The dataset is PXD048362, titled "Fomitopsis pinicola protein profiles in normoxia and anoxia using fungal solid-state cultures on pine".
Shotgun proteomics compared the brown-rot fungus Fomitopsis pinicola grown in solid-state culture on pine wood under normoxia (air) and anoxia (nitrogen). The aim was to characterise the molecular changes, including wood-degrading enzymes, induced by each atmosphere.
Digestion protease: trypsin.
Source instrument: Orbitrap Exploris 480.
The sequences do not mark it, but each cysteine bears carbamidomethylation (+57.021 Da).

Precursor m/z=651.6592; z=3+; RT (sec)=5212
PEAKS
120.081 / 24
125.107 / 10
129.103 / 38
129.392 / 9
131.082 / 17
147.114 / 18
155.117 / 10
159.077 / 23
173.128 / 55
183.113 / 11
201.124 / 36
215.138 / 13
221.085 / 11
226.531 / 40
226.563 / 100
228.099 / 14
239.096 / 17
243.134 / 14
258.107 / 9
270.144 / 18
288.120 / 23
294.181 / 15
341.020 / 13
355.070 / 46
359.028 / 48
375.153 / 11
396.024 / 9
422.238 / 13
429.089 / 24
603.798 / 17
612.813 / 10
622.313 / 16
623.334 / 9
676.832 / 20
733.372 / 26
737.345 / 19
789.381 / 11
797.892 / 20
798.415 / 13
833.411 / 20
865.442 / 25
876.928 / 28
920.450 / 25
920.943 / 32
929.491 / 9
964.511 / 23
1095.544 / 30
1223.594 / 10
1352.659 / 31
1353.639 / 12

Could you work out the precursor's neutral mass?
1951.956 Da, where the mass equals 3 times (m/z − 1.00728).

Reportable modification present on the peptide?
No, none.

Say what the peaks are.
- y_1 +K, 147.114
- y_2 +F, 294.181
- y_3 +Q, 422.238
- y_5 +AE, 622.313
- y_6 +D, 737.345
- y_7 +K, 865.442
- y_8 +V, 964.511
- y_9 +M, 1095.544
- y_10 +Q, 1223.594
- y_11 +E, 1352.659
- y_11^2, 676.832
- y_12^2 +I, 733.372
- y_13^2 +E, 797.892
- y_14^2 +A, 833.411
- y_15^2 +S, 876.928
- y_16^2 +S, 920.450
- b_2 +LS, 201.124
- y_1-H2O, 129.103
- y_10-NH3^2, 603.798
- y_13-NH3^2, 789.381
- b_2-H2O, 183.113
- b_3-H2O, 270.144
- a_2, 173.128
- SA-CO internal, 131.082
- SA internal, 159.077
- EI-CO internal, 215.138
- EI internal, 243.134
- EQ internal, 258.107
- SAE internal, 288.120
- SSAE internal, 375.153
- F immonium, 120.081

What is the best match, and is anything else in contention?
LSSAEIEQMVKDAEQFK - near certain

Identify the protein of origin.
non-chaperonin molecular chaperone ATPase (DAEQUDRAFT_814278, A0A165MC21, Daedalea quercina), residues 514 to 530 (other genes whose proteins hold it: 1).

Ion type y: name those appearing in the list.
y1, y2, y3, y5, y6, y7, y8, y9, y10, y11, y12, y13, y14, y15 and y16.

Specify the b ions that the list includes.
b2.

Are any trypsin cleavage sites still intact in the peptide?
Count: 1. Location: after K11.